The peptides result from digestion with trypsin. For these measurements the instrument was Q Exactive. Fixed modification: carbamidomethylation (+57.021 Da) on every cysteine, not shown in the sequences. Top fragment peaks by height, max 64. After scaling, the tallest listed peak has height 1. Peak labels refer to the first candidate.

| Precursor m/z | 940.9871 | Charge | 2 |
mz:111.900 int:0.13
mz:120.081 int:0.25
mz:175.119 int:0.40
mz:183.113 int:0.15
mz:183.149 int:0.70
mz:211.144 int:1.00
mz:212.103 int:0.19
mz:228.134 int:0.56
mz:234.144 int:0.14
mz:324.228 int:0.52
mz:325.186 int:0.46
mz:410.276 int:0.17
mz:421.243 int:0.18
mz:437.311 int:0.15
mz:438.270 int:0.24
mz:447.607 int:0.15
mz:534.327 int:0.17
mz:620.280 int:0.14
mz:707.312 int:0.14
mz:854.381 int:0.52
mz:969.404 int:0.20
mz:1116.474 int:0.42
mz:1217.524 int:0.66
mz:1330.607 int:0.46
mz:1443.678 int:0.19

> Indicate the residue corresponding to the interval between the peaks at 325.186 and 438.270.
The gap equals 113.084 and corresponds to leucine or isoleucine (L/I), which has a residue mass of 113.084.

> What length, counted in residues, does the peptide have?
Residue count: 16.

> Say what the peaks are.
[(120.081, "Imm-F"), (175.119, "y(1)"), (183.149, "internal PL-CO"), (211.144, "internal PL"), (212.103, "internal NP"), (228.134, "b(2)"), (324.228, "internal PLL"), (325.186, "b(3)"), (410.276, "a(4)"), (421.243, "b(4)-NH3"), (437.311, "internal PLLL"), (438.270, "b(4)"), (534.327, "b(5)-NH3"), (620.280, "y(5)"), (707.312, "y(6)"), (854.381, "y(7)"), (969.404, "y(8)"), (1116.474, "y(9)"), (1217.524, "y(10)"), (1330.607, "y(11)"), (1443.678, "y(12)")]

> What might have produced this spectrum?
#1 INPLLLTFDFSGICDR (confidence 99%)

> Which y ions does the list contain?
y1, y5, y6, y7, y8, y9, y10, y11 and y12.